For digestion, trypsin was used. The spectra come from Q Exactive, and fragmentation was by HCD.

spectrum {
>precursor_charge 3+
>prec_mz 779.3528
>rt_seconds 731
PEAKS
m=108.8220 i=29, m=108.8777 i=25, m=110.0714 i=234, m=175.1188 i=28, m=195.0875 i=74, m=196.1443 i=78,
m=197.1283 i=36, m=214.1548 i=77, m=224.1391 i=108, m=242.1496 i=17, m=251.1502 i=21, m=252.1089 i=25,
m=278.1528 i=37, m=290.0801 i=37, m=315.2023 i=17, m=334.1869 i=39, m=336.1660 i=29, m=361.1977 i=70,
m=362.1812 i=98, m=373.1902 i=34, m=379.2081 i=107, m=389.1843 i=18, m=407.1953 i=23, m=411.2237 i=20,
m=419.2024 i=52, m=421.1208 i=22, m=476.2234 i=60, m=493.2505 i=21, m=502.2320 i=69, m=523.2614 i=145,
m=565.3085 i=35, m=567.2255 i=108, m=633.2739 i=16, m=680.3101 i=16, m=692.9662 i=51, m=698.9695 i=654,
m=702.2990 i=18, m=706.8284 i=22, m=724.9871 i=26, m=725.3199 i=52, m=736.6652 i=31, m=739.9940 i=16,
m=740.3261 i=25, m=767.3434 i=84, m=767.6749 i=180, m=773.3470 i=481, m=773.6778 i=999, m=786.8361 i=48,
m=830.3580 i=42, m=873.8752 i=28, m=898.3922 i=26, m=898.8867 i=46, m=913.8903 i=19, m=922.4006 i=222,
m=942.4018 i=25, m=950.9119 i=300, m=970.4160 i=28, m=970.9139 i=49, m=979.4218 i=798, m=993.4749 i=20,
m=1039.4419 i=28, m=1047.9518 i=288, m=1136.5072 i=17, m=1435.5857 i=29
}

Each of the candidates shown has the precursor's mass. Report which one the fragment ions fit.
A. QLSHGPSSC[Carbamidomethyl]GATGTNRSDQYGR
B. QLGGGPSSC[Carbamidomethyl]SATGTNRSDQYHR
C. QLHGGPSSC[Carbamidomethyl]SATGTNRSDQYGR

Chosen: C (QLHGGPSSC[Carbamidomethyl]SATGTNRSDQYGR). How many b and y ions does each candidate match? 5 for A, 4 for B and 14 for C.

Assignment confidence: 99%
Labelled peaks:
175.1188  y1 +R
523.2614  y4 +QYG
725.3199  y6 +SD
706.8284  y13^2+
786.8361  y14^2+ +C[Carbamidomethyl]
830.3580  y15^2+ +S
873.8752  y16^2+ +S
922.4006  y17^2+ +P
950.9119  y18^2+ +G
979.4218  y19^2+ +G
1047.9518  y20^2+ +H
698.9695  y20^3+
736.6652  y21^3+ +L
242.1496  b2 +QL
379.2081  b3 +H
493.2505  b5 +GG
1136.5072  y10-NH3
913.8903  y17-NH3^2+
942.4018  y18-NH3^2+
970.4160  y19-H2O^2+
970.9139  y19-NH3^2+
1039.4419  y20-NH3^2+
224.1391  b2-H2O
361.1977  b3-H2O
362.1812  b3-NH3
419.2024  b4-NH3
476.2234  b5-NH3
898.3922  b18-H2O^2+
898.8867  b18-NH3^2+
214.1548  a2
773.3470  prec-H2O^3+
773.6778  prec-NH3^3+
195.0875  internal HG
251.1502  internal LH
252.1089  internal HGG
110.0714  Imm-H